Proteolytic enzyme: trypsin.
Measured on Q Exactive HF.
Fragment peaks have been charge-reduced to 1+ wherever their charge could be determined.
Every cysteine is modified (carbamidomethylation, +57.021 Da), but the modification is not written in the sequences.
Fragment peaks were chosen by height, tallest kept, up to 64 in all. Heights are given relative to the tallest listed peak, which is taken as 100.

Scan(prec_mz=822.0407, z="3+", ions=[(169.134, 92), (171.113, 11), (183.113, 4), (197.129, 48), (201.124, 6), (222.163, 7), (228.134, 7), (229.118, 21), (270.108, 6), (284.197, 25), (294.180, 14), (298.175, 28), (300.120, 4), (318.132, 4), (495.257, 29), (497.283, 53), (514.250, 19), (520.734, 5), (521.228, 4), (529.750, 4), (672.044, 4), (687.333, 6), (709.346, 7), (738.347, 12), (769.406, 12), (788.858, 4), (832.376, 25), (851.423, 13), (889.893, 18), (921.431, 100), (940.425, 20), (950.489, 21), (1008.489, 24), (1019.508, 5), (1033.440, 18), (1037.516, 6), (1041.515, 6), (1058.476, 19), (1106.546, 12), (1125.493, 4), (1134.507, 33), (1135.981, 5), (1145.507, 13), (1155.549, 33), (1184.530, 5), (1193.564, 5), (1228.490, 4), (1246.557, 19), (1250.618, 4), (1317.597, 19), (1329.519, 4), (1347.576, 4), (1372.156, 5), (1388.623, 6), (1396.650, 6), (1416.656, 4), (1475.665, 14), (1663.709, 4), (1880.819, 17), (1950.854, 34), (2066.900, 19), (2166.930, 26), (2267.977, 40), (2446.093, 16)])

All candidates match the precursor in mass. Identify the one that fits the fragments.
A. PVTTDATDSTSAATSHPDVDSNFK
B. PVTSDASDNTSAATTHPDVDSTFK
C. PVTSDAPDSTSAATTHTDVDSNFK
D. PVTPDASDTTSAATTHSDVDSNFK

PVTTDATDSTSAATSHPDVDSNFK, candidate A.

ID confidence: confident, 99%
Labelled peaks:
* 169.134 = a2+
* 183.113 = int(VT-H2O)
* 197.129 = b2+
* 201.124 = int(VT)
* 294.180 = y2+
* 298.175 = b3+
* 495.257 = y4+
* 514.250 = b5+
* 520.734 = y9-H2O++
* 521.228 = y9-NH3++
* 529.750 = y9++
* 709.346 = y6+
* 738.347 = y14++
* 788.858 = y15++
* 832.376 = y16++
* 889.893 = y17++
* 921.431 = y8+
* 940.425 = y18++
* 1033.440 = y20++
* 1058.476 = y9+
* 1125.493 = y22-H2O++
* 1134.507 = y22++
* 1145.507 = y10+
* 1246.557 = y11+
* 1317.597 = y12+
* 1388.623 = y13+
* 1475.665 = y14+
* 1950.854 = y19+
* 2166.930 = y21+
* 2267.977 = y22+